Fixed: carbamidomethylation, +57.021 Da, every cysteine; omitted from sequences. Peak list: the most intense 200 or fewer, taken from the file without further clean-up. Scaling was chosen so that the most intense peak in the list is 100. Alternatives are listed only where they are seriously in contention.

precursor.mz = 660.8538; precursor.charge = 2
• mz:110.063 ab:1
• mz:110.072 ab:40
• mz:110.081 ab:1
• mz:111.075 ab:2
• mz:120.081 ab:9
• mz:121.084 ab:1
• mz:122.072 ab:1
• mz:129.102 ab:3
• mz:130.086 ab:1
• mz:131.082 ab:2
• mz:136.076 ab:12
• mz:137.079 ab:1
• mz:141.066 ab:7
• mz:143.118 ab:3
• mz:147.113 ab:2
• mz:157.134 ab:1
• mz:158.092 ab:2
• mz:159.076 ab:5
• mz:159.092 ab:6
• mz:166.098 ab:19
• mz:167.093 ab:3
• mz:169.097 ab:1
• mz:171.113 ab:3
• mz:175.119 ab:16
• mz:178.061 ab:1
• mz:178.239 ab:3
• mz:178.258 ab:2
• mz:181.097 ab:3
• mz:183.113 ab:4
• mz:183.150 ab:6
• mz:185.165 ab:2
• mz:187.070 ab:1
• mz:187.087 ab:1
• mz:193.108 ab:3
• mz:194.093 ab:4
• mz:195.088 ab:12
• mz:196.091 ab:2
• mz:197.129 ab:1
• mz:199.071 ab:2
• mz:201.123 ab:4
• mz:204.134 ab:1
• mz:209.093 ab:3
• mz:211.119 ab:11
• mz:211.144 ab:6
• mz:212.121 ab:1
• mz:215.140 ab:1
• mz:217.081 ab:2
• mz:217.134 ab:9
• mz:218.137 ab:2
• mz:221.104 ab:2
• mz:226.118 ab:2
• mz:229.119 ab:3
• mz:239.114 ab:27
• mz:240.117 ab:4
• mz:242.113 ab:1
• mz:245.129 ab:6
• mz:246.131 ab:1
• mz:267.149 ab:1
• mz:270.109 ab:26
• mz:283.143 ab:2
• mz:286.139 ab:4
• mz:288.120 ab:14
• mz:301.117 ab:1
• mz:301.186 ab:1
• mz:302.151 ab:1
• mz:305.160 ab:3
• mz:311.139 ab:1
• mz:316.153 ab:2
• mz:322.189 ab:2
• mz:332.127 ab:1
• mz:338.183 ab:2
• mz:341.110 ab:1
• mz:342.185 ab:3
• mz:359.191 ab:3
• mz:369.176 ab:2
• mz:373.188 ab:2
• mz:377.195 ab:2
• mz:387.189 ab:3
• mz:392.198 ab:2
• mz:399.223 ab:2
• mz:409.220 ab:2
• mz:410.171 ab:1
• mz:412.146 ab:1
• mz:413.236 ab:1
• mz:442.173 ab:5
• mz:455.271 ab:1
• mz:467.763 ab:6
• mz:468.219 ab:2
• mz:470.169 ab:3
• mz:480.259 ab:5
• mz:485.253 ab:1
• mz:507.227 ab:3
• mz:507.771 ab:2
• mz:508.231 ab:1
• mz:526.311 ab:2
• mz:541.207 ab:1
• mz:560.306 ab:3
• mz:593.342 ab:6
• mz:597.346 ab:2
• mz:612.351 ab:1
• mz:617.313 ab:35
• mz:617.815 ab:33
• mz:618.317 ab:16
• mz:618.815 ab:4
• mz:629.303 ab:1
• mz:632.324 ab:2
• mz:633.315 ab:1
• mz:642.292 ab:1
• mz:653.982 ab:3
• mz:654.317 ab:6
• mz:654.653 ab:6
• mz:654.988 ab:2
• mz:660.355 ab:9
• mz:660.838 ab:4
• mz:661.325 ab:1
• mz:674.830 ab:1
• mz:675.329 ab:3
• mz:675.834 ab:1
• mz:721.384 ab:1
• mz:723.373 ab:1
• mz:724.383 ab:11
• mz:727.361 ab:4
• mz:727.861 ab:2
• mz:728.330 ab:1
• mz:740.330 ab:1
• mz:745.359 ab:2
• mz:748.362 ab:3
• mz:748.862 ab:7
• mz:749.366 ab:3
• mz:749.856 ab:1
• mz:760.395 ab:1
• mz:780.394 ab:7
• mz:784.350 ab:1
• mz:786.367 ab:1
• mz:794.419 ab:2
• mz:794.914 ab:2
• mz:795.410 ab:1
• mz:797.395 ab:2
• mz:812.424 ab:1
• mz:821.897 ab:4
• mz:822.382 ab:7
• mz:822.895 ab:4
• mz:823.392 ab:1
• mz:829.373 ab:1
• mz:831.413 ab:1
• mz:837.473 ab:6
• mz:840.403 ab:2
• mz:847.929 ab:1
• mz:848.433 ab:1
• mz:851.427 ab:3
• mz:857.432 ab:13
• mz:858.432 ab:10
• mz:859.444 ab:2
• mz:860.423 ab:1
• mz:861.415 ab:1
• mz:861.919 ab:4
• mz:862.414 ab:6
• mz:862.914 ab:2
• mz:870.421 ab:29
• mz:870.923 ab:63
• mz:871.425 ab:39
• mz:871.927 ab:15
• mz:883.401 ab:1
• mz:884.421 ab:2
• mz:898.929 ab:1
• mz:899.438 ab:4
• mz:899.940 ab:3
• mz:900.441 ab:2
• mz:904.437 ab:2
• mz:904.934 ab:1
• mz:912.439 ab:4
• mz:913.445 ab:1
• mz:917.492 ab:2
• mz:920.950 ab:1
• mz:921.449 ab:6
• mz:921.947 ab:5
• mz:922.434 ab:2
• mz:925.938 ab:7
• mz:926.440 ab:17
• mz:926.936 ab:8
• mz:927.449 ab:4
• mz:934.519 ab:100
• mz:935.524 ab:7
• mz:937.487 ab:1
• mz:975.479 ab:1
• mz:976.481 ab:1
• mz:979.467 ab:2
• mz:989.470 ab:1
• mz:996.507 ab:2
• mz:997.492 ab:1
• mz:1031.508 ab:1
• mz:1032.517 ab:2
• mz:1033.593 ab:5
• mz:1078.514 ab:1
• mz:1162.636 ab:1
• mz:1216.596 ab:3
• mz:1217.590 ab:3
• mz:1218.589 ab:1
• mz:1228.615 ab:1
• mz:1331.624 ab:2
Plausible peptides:
* ASEVPLMLAAYR: confident, 99%
Explained intensity: 25%
Peak identities: 175.119 (y1 +R), 338.183 (y2 +Y), 409.220 (y3 +A), 480.259 (y4 +A), 593.342 (y5 +L), 724.383 (y6 +M), 837.473 (y7 +L), 934.519 (y8 +P), 467.763 (y8++), 1033.593 (y9 +V), 1162.636 (y10 +E), 159.076 (b2 +AS), 288.120 (b3 +E), 387.189 (b4 +V), 158.092 (y1-NH3), 917.492 (y8-NH3), 141.066 (b2-H2O), 270.109 (b3-H2O), 369.176 (b4-H2O), 131.082 (a2), 359.191 (a4), 316.153 (internal-SEV), 342.185 (internal-PLM), 455.271 (internal-PLML), 526.311 (internal-PLMLA), 597.346 (internal-PLMLAA), 136.076 (Imm-Y), 137.079 (Imm-Y iso1), 935.524 (y8 iso1)

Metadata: The sample was obtained from Moorella thermoacetica ATCC 39073. Conditions of this sample: strain: ATCC 39073. Digestion enzyme: trypsin. Acquisition details: instrument Orbitrap Fusion Lumos, fragmentation HCD.